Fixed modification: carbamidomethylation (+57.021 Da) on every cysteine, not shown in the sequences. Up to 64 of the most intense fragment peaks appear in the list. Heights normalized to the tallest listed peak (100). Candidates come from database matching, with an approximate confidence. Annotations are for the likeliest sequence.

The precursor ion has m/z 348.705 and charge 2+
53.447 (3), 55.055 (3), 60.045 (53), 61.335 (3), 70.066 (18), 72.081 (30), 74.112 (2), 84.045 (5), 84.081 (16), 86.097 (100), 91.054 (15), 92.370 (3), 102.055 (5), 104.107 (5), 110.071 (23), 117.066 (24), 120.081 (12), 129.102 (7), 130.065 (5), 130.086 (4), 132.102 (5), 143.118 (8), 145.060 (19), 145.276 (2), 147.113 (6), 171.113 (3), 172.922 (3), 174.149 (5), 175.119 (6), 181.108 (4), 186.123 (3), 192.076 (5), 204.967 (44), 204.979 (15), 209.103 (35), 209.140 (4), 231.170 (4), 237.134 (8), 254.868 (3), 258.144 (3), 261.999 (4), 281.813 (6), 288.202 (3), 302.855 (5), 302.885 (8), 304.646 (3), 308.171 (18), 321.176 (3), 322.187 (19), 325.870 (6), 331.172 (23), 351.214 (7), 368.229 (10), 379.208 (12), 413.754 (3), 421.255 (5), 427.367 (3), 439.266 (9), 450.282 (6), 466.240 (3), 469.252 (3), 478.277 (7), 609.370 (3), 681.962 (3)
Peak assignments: y1 +L 132.10, y2 +V 231.17, y3 +H 368.23, y4 +A 439.27, y6 +GL 609.37, b2 +SG 145.06, b3 +L 258.14, b5 +AH 466.24, y4-H2O 421.26, a1 60.05, a2 117.07, internal-GL-CO 143.12, internal-GL 171.11, internal-AH-CO 181.11, internal-AH 209.10, internal-HV-CO 209.14, internal-HV 237.13, internal-AHV 308.17, internal-LAH 322.19, internal-GLAH 379.21, V immonium 72.08, L/I immonium 86.10, H immonium 110.07
Proposed sequence: SGLAHVL
ID confidence: confident
Modified residues: none; Chemical formula: C31H53N9O9; Calculated mass: 695.3966 Da; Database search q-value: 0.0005; Residues whose order the peaks leave open: none

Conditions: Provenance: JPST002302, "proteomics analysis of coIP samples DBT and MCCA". Sample origin: Mus musculus. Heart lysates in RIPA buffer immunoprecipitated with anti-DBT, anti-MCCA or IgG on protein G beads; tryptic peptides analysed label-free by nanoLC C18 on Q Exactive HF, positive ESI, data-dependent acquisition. Sample details: genotype: wild type; treatment: IgG control pull-down. The digest was prepared with trypsin. The experiment used HCD for fragmentation.